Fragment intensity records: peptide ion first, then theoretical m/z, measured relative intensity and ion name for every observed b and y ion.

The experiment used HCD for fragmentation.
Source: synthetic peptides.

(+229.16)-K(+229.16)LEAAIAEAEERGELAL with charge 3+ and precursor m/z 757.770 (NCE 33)
132.102	9	y1+
203.139	12	y2+
294.218	8	b1++
316.223	2	y3+
350.760	7	b2++
415.281	46	b3++
450.800	34	b4++
486.318	100	b5++
542.860	68	b6++
578.379	42	b7++
587.428	3	b1+
642.900	35	b8++
658.388	8	y6+
678.419	15	b9++
700.512	1	b2+
742.940	18	b10++
787.431	15	y7+
807.461	5	b11++
829.555	2	b3+
885.512	2	b12++
900.592	3	b4+
916.473	6	y8+
971.629	6	b5+
978.544	9	b14++
987.511	14	y9+
1035.086	9	b15++
1070.604	5	b16++
1084.713	3	b6+
1116.553	11	y10+
1187.590	23	y11+
1284.793	1	b8+
1300.674	6	y12+
1371.711	3	y13+
1442.749	3	y14+

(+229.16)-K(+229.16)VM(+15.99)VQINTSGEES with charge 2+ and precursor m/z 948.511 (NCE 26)
106.050	2	y1+
235.092	5	y2+
364.135	2	y3+
421.157	2	y4+
508.189	9	y5+
587.375	27	b6++
609.236	9	y6+
644.397	43	b7++
694.920	50	b8++
723.279	13	y7+
738.436	44	b9++
766.947	23	b10++
831.468	89	b11++
833.532	8	b3+
836.363	4	y8+
895.990	100	b12++
932.600	13	b4+
964.422	3	y9+
1060.659	16	b5+
1063.490	1	y10+
1173.743	17	b6+
1287.786	9	b7+
1388.834	4	b8+

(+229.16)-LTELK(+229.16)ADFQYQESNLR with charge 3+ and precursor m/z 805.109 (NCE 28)
175.119	10	y1+
288.203	2	y2+
343.254	11	b1+
444.302	2	b2+
489.278	12	y4+
522.347	10	b5++
557.865	6	b6++
573.345	5	b3+
615.379	100	b7++
618.321	2	y5+
686.429	1	b4+
688.913	8	b8++
746.379	3	y6+
752.942	15	b9++
834.474	5	b10++
864.449	2	y12++
898.503	4	b11++
909.442	2	y7+
920.991	4	y13++
963.025	6	b12++
1006.541	1	b13++
1036.036	5	y15++
1063.562	3	b14++
1120.104	4	b15++
1184.569	10	y9+

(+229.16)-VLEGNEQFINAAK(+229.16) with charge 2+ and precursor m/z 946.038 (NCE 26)
329.239	97	b1+
376.276	91	y1+
442.323	59	b2+
447.313	53	y2+
518.350	42	y3+
571.365	100	b3+
628.387	16	b4+
632.393	89	y4+
742.430	31	b5+
745.477	45	y5+
781.922	9	y12++
871.472	50	b6+
892.545	44	y6+
999.531	45	b7+
1020.604	47	y7+
1146.599	51	b8+
1149.646	24	y8+
1259.683	48	b9+
1263.689	14	y9+
1320.711	74	y10+
1373.726	31	b10+
1444.763	33	b11+
1449.754	49	y11+
1515.800	41	b12+
1562.838	64	y12+

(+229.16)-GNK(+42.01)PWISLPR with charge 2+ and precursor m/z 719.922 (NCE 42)
175.119	36	y1+
272.172	50	y2+
287.192	21	b1+
385.256	12	y3+
401.235	30	b2+
427.740	12	b5++
472.288	18	y4+
571.340	100	b3+
585.372	6	y5+
668.393	6	b4+
771.451	3	y6+
854.472	19	b5+
868.504	18	y7+
967.556	5	b6+
1054.588	4	b7+

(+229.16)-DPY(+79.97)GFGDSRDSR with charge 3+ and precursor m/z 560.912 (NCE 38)
175.119	8	y1+
262.151	100	y2+
267.143	1	y4++
310.659	79	y5++
345.197	68	b1+
368.173	3	y6++
377.178	7	y3+
396.683	4	y7++
442.250	10	b2+
470.218	1	y8++
498.728	3	y9++
652.779	3	b9++
668.770	18	y11++
685.280	5	b3+
710.293	16	b10++
742.301	12	b4+
753.809	1	b11++
889.369	3	b5+
946.391	1	b6+
996.449	1	y9+
1061.418	8	b7+

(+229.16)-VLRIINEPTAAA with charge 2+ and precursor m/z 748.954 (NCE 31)
161.092	4	y2+
232.129	2	y3+
329.239	5	b1+
430.230	14	y5+
442.323	1	b2+
469.821	3	b6++
534.342	30	b7++
582.869	13	b8++
598.424	2	b3+
633.393	45	b9++
668.911	90	b10++
704.430	100	b11++
711.508	2	b4+
824.592	4	b5+
938.635	4	b6+
1067.677	12	b7+
1168.668	3	y11+
1265.778	3	b9+
1336.815	2	b10+